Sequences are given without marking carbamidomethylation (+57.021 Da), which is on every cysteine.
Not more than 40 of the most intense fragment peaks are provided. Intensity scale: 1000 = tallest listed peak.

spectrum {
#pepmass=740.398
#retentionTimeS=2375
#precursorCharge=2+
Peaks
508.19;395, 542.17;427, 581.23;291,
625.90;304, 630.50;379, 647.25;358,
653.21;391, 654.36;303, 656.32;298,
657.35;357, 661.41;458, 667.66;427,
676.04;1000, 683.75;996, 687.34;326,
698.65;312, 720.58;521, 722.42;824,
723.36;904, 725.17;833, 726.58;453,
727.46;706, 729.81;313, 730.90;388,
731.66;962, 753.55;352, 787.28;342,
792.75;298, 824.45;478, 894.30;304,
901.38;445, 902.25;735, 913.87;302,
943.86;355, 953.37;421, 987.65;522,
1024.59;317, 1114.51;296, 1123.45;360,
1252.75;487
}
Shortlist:
1. KVEVAEAGDSSFIK - firm, 99%
Share of listed intensity explained: 25%
Bonds covered: 7 of 13
Measured neutral mass: 1478.781 Da
Ions assigned: y5 (581.23), b6 (656.32), b7 (727.46), precursor-H2O(2+) (731.66), y7 (753.55), y8 (824.45), y9 (953.37), y10 (1024.59), y11 (1123.45), y12 (1252.75)

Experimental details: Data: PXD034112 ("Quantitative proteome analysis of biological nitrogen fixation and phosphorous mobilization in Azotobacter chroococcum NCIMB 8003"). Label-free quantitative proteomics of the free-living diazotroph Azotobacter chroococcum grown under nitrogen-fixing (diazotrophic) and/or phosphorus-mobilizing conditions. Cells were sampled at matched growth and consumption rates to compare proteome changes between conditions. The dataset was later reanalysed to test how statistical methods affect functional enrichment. Experimental condition: organism: Azotobacter chroococcum; strain: NCIMB 8003; material: cells. The proteins were cleaved with trypsin. Fragment spectra were generated by CID and measured on Orbitrap Fusion. Fragment m/z values are accurate only to about 0.5.